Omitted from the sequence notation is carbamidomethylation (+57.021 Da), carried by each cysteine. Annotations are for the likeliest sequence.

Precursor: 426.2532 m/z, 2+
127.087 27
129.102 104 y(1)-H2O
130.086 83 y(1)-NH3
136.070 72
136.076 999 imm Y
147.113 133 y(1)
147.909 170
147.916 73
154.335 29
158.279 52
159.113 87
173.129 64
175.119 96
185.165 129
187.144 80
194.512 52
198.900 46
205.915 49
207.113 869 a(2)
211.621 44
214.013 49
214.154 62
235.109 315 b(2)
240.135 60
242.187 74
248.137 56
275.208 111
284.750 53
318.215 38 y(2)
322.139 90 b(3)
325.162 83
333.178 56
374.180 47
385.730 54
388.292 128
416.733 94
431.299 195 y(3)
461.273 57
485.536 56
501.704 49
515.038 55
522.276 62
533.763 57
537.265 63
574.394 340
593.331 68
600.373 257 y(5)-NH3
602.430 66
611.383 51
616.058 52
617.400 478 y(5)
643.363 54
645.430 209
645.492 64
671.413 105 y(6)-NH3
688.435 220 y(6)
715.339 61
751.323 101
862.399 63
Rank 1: YASVLK(+43.01)K - likely
Neutral mass: 850.492 Da

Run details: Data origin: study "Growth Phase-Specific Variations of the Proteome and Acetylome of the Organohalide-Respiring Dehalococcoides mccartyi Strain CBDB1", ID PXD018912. The specimen is from Dehalococcoides mccartyi CBDB1. The protease here was trypsin.